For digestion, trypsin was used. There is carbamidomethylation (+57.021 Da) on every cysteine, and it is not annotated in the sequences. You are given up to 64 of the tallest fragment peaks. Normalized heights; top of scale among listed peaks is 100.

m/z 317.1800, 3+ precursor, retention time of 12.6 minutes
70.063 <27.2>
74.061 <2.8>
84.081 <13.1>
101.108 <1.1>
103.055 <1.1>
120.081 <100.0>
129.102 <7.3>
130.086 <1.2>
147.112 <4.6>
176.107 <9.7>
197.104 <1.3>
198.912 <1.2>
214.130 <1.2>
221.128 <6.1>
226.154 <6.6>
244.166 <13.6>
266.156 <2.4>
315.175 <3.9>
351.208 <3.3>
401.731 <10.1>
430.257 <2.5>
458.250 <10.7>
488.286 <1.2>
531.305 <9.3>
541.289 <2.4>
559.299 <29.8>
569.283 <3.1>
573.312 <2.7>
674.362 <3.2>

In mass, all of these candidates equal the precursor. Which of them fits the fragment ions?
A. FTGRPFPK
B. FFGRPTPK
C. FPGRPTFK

A

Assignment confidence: 0.99
Explained peaks:
- 147.112: y1
- 74.061: y1^2
- 244.166: y2
- 488.286: y4
- 351.208: y6^2
- 401.731: y7^2
- 559.299: b5
- 129.102: y1-18
- 130.086: y1-17
- 226.154: y2-18
- 541.289: b5-18
- 221.128: a2
- 531.305: a5
- 214.130: internal-GR
- 315.175: internal-TGR
- 458.250: internal-GRPF
- 70.063: imm(P)
- 84.081: imm(K-17)
- 101.108: imm(K)
- 120.081: imm(F)